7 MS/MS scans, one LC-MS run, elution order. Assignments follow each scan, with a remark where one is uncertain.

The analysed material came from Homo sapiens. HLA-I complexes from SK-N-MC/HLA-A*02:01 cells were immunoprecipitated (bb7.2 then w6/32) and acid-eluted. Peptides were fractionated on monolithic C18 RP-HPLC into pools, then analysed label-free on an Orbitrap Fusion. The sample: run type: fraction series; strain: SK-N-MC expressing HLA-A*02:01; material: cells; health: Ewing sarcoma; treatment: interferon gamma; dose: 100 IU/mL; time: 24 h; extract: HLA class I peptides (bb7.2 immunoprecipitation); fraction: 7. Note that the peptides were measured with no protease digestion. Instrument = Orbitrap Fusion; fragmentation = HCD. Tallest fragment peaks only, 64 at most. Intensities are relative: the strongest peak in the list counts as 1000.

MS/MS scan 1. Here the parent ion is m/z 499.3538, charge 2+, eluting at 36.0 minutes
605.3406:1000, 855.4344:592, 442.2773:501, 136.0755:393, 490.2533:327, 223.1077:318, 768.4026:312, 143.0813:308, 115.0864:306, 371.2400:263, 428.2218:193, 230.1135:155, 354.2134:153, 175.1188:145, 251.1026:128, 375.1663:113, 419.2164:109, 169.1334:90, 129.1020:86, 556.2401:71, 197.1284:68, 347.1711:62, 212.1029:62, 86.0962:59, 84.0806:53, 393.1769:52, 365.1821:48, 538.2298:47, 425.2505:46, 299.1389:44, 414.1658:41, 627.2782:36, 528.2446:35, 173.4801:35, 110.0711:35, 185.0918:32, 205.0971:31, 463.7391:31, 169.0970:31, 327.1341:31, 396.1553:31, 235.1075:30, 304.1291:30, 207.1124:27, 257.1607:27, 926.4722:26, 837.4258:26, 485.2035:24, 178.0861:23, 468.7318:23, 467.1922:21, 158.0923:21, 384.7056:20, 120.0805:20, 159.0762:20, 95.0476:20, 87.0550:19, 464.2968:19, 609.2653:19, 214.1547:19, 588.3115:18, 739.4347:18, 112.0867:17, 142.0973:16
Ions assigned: none made
Potential peptides: unknown

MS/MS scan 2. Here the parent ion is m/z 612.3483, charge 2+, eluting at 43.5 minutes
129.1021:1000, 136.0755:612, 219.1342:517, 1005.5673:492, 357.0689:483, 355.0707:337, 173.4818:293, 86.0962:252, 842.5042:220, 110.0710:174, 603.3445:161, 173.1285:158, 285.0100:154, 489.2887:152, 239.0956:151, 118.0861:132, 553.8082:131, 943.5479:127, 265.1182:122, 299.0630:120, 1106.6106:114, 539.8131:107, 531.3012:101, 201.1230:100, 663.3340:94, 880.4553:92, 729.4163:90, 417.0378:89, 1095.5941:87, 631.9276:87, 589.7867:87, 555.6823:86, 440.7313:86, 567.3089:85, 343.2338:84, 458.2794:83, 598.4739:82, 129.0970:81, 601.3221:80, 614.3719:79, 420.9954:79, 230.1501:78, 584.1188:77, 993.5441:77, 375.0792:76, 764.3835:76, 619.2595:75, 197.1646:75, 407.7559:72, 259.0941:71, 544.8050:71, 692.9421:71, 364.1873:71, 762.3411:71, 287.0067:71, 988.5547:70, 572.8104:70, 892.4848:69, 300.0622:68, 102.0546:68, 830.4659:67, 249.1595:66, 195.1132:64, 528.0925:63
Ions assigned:
86.0962  imm L/I
102.0546  imm E
118.0861  y1
136.0755  imm Y
201.1230  y2-H2O
219.1342  y2
343.2338  b3
364.1873  y3-H2O
544.8050  b9-H2O²⁺
553.8082  b9²⁺
603.3445  parent-H2O²⁺
729.4163  b6
842.5042  b7
1005.5673  b8
1095.5941  y9
1106.6106  b9
Potential peptides:
1. KLTKEELYTV - strong

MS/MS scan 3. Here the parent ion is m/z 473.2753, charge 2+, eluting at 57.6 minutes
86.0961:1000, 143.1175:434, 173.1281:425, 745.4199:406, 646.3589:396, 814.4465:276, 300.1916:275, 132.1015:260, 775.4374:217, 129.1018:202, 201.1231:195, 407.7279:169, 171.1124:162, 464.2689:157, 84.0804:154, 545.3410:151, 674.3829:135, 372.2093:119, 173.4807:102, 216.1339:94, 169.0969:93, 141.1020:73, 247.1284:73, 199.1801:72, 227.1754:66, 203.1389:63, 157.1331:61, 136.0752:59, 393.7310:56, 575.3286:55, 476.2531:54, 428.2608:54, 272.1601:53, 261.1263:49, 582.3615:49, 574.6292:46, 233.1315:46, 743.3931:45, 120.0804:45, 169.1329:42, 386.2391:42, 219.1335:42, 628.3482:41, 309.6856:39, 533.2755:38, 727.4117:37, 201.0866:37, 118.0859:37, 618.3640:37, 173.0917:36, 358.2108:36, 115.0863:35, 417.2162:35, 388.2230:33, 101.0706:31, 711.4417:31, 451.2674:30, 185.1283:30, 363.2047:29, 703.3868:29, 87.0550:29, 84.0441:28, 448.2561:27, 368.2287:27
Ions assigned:
84.0804  imm K-NH3
86.0961  imm L/I
132.1015  y1
141.1020  internal PA-CO
143.1175  a2
169.0969  internal PA
171.1124  b2
173.1281  internal LS-CO
185.1283  y2-H2O
201.1231  internal LS
203.1389  y2
216.1339  internal SK
233.1315  internal M(+15.99)L-CO
261.1263  internal M(+15.99)L
300.1916  y3
363.2047  b7-H2O²⁺
368.2287  b4-H2O
372.2093  b7²⁺
386.2391  b4
388.2230  y7²⁺
407.7279  b8²⁺
464.2689  parent-H2O²⁺
476.2531  internal LSKM(+15.99)
533.2755  b5
582.3615  b6-CH4SO
618.3640  a6
628.3482  b6-H2O
646.3589  b6
711.4417  y7-CH4SO
775.4374  y7
814.4465  b8
Potential peptides:
1. GLSKM(+15.99)LPAL - strong

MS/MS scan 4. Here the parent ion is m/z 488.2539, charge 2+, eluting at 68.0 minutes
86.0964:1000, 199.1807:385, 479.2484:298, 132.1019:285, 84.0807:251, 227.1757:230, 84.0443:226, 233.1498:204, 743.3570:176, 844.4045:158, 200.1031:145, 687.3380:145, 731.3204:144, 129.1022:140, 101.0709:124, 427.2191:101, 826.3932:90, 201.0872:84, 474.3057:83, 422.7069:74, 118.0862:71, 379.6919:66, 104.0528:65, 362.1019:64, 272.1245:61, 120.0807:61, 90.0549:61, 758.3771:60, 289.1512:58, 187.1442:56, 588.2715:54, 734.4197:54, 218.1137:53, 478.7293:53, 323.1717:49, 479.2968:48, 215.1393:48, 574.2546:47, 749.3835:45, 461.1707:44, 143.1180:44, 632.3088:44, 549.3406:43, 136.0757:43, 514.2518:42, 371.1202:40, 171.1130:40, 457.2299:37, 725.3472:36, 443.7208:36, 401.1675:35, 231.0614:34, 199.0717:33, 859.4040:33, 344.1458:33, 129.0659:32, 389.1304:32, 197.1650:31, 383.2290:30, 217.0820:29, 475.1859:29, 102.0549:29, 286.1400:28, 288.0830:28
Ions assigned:
84.0443  imm Q-NH3
86.0964  imm L/I
101.0709  imm Q
132.1019  y1
143.1180  internal LG-CO
171.1130  internal LG
199.0717  internal DT-H2O
199.1807  a2
215.1393  y2-H2O
217.0820  internal DT
227.1757  b2
231.0614  internal DD
233.1498  y2
286.1400  internal LGD
288.0830  internal GDD
389.1304  internal GDDT
401.1675  internal LGDD
479.2484  parent-H2O²⁺
514.2518  b5
725.3472  b7-H2O
731.3204  y7-H2O
743.3570  b7
826.3932  b8-H2O
844.4045  b8
Potential peptides:
1. LLGDDTQTL - moderate

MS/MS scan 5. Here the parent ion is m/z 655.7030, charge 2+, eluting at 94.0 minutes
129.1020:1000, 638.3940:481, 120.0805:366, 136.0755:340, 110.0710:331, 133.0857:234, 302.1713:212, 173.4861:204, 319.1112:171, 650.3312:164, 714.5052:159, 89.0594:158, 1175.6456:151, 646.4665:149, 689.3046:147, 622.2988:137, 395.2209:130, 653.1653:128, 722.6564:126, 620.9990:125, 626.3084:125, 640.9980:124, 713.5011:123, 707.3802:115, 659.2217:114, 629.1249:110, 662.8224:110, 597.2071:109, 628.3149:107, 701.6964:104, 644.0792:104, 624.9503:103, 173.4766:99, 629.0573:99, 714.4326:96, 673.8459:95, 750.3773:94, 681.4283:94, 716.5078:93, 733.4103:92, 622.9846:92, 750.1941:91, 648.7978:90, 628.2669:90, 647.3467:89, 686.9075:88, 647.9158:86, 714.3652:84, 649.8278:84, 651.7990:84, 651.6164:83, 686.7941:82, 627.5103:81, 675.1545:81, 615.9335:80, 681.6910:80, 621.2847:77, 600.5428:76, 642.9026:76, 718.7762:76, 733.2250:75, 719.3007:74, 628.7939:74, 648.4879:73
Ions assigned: none made
Potential peptides: not identified

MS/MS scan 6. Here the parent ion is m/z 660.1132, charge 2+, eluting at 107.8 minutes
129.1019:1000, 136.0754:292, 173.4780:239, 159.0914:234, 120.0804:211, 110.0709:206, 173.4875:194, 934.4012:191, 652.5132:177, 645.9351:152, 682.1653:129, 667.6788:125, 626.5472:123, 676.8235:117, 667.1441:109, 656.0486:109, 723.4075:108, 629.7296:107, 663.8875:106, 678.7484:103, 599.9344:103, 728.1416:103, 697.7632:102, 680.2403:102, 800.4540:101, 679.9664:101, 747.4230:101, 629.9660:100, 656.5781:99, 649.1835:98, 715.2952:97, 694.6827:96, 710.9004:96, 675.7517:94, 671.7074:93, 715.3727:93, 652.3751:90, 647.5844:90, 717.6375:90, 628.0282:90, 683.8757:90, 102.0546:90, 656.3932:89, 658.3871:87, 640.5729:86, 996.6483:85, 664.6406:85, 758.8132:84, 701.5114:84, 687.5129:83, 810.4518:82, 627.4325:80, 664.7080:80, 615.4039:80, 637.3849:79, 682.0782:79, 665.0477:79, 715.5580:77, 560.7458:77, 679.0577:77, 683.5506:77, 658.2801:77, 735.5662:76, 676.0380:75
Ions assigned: none made
Potential peptides: no peptide assigned

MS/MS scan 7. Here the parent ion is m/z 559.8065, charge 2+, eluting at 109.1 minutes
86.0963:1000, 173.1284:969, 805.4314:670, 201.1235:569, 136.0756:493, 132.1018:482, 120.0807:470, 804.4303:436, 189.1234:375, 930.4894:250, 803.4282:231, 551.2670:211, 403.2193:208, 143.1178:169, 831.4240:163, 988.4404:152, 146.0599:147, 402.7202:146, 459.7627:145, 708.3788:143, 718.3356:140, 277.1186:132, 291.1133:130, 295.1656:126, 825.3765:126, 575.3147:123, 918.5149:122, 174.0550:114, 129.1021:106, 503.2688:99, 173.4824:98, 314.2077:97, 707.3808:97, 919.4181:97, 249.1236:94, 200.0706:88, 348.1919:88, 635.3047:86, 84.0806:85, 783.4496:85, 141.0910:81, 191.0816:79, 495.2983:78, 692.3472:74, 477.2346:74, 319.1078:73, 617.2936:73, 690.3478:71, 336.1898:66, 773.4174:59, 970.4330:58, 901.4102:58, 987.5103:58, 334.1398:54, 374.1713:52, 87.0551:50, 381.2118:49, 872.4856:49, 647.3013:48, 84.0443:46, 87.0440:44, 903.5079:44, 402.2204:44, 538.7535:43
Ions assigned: none made
Potential peptides: not identified